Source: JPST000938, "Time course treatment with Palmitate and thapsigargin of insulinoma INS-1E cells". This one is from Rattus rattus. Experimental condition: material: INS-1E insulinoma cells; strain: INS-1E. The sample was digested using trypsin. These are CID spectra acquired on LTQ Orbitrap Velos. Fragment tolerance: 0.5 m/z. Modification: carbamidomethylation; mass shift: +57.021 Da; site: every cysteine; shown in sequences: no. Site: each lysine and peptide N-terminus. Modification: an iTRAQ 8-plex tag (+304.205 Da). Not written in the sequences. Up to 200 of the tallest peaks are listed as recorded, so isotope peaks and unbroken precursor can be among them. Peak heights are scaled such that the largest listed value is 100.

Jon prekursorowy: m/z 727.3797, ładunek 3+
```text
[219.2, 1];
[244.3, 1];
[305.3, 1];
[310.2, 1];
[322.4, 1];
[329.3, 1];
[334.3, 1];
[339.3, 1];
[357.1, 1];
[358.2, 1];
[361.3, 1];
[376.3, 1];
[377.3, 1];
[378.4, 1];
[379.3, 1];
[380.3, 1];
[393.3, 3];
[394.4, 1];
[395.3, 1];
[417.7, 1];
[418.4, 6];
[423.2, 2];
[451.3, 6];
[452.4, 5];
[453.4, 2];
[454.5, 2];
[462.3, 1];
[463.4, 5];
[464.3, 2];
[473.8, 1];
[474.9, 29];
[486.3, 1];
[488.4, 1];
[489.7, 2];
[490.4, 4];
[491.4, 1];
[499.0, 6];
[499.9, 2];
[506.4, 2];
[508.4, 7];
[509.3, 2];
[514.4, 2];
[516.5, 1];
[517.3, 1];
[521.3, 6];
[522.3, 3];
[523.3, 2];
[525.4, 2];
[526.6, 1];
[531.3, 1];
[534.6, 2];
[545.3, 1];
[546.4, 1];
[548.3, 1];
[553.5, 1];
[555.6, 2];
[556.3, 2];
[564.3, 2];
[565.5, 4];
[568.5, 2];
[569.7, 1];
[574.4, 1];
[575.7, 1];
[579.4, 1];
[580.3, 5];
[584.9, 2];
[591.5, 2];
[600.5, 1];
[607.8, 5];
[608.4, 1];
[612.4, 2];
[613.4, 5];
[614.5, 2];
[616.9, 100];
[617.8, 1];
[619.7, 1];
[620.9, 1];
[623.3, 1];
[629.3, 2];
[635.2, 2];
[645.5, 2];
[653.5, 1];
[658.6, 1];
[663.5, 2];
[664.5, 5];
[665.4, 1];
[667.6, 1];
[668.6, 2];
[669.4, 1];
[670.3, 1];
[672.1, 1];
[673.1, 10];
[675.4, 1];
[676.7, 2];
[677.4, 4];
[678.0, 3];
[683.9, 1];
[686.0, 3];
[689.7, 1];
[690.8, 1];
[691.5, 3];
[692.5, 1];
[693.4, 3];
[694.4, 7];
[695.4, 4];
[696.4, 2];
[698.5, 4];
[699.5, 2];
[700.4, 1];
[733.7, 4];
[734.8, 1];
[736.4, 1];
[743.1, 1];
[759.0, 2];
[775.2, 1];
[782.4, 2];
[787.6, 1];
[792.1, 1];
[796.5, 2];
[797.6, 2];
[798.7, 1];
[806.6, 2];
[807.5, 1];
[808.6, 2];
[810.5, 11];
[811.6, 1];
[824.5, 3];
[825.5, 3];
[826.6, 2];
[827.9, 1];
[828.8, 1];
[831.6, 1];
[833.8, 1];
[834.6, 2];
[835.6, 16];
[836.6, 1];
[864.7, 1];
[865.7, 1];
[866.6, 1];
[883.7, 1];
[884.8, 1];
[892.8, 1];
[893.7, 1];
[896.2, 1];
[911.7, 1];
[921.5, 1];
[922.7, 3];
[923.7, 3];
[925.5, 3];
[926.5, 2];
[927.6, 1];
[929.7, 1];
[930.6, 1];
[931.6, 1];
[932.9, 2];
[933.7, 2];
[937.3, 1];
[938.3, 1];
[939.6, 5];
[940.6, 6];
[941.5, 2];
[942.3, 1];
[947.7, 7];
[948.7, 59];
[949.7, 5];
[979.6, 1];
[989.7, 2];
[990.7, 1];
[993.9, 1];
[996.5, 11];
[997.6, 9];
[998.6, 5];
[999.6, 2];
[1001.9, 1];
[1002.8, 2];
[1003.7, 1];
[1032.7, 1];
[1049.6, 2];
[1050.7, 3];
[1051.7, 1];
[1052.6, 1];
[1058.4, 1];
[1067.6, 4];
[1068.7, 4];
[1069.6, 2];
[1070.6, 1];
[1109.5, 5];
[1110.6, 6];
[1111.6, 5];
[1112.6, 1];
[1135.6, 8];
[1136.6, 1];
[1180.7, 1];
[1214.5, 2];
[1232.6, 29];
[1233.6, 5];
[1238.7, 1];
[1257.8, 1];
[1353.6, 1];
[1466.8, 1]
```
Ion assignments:
y3: 451.3
y4: 580.3
y6: 810.5
y9: 1135.6
y10: 1232.6
y10^2: 616.9
y11^2: 673.1
y13^2: 759.0
b1: 418.4
b2: 565.5
b3: 664.5
b5: 835.6
b6: 948.7
b6^2: 474.9
b10^2: 686.0
b3 M+1: 665.4
y6 M+1: 811.6
b5 M+1: 836.6
b6 M+1: 949.7
y9 M+1: 1136.6
y10 M+1: 1233.6
Candidates:
  LFVGNLPPDITEEEM(ox)R, probability 99%
Modifications: oxidation on M15; Formula: C89[13C]7H154N23[15N]O31S; Calculated monoisotopic mass: 2179.1138 Da; Matched intensity: 47%; Bonds covered: 9 of 15; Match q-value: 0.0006; Protein match: Non-POU domain-containing octamer-binding protein (Nono, Q5FVM4); Measured neutral mass: 2179.117 Da; Order not fixed by the main ion series: G4-N5, P8-I10, T11-E12, E14-R16